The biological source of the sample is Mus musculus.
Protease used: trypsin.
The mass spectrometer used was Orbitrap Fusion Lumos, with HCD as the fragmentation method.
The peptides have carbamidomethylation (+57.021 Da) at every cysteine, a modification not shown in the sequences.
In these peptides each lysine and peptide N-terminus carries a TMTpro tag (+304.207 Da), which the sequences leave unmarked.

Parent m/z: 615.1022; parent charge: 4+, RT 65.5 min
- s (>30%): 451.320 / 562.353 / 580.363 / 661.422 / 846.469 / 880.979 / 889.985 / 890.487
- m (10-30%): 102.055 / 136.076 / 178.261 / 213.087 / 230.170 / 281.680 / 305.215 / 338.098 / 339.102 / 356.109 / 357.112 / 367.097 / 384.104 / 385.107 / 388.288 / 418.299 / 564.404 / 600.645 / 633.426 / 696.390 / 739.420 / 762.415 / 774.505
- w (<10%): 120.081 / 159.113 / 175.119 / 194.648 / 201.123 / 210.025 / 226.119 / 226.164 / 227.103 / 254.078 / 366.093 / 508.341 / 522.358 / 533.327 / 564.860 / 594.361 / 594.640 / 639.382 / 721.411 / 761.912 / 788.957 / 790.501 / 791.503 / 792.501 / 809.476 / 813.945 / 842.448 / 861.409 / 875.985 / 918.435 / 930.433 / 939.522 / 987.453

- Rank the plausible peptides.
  {"ISGVIGPYRETVDSVEK": "high"}

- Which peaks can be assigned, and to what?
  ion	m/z
imm. E	102.055
imm. Y	136.076
internal TV	201.123
y_1 2+	226.164
y_2-H2O 2+	281.680
tag ion	305.215
b_1	418.299
y_1	451.320
b_3	562.353
y_2	580.363
a_4	633.426
b_4	661.422
b_11 2+	739.420
b_5	774.505
b_12 2+	788.957
y_11 2+	813.945
y_12 2+	842.448
b_13 2+	846.469
b_14-H2O 2+	880.979
b_14 2+	889.985
b_14 2+ isotope	890.487
b_15 2+	939.522

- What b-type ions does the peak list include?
  b1, b3, b4, b5, b11, b12, b13, b14 and b15.

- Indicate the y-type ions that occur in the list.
  y1, y2, y11 and y12.

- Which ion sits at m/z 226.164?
  The annotation at m/z 226.164 is y_1 2+, which stands for the last residue (K), charge 2+.

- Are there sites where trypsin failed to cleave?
  Cleavage was missed after R9, for a total of 1.